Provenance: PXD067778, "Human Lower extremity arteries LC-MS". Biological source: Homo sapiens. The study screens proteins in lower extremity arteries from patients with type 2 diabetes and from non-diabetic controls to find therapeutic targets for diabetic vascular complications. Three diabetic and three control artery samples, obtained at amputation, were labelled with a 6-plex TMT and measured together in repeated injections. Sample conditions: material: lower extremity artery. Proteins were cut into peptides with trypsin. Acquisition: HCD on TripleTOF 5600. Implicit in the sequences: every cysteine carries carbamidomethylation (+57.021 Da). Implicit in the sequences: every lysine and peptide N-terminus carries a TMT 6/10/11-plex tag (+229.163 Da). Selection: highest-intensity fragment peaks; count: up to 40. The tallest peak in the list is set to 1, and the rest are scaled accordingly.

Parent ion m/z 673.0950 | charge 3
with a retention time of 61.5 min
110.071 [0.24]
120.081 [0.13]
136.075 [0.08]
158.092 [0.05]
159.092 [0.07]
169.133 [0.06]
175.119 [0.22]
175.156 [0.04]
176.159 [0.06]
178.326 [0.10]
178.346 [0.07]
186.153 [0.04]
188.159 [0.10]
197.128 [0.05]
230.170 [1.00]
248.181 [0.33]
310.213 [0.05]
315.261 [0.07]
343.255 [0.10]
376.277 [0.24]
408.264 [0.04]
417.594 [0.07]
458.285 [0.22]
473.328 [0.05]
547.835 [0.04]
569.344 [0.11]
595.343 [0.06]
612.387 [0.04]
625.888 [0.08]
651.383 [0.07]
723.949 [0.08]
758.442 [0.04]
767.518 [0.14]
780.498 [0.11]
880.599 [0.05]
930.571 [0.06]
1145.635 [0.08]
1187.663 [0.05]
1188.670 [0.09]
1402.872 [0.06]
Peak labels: 175.119 y1 +R | 767.518 y7 | 880.599 y8 +L | 343.255 b1 +I | 458.285 b2 +D | 595.343 b3 +H | 569.344 b6²⁺ +QGK | 625.888 b7²⁺ +L | 723.949 b9²⁺ +PV | 780.498 b10²⁺ +L | 158.092 y1-NH3 | 315.261 a1 | 310.213 internal LPV | 110.071 imm H | 230.170 cleaved tag
Hits: {"IDHQGKLPVLLLGR": "99%"}
Modified residues: only the fixed ones; Molecular formula: C87[13C]8H163N23[15N]2O22; Theoretical neutral mass: 2016.2614 Da; Precursor error: +0.9 ppm; Share of listed intensity explained: 56%; Cleavages seen: 8 of 13; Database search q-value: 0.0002; Species: Homo sapiens; Precursor neutral mass: 2016.263 Da